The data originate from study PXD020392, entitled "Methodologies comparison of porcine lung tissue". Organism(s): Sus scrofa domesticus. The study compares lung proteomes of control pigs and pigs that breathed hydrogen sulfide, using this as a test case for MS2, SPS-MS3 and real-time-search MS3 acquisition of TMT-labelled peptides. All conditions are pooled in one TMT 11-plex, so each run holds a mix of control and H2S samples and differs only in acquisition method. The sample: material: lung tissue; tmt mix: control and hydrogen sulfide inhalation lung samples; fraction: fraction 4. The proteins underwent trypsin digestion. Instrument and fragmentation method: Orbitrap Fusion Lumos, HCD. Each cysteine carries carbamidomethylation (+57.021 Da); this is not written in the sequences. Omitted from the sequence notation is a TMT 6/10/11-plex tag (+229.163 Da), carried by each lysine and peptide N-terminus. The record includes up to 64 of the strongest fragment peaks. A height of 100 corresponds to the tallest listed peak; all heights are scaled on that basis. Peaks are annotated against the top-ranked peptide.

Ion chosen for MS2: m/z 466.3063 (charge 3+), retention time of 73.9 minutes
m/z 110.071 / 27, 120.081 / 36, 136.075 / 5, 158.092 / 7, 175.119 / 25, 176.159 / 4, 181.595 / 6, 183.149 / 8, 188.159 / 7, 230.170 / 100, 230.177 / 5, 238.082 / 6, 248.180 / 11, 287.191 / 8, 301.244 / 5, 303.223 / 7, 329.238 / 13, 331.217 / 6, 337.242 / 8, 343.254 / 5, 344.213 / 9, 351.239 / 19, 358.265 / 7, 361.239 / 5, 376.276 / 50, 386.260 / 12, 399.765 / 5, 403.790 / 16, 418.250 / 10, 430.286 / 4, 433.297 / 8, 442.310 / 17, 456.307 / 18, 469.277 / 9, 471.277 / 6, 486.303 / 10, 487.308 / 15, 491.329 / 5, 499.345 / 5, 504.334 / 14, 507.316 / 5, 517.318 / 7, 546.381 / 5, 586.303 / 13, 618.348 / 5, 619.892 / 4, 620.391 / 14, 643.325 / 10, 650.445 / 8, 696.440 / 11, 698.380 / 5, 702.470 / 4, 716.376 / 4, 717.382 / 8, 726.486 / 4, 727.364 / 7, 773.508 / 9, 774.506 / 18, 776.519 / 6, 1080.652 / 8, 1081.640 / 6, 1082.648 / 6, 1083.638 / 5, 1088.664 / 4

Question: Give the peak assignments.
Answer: 175.12 y1; 486.30 y4; 696.44 y6; 344.21 b1; 351.24 b2++; 399.77 b3++; 456.31 b4++; 158.09 y1-NH3; 469.28 y4-NH3; 230.17 tag ion

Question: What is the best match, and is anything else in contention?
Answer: NKPIPTLR
Assignment confidence: very high, 98%
Not ruled out: none found

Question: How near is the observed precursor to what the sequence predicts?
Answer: Compared with the calculated m/z (466.3062), the error amounts to +0.2 ppm.

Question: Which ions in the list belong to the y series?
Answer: y1, y4 and y6.

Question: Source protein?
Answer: La-related protein 7 (A0A8D1TM71), residues 230 to 237; the same sequence is also encoded elsewhere (other genes: 16).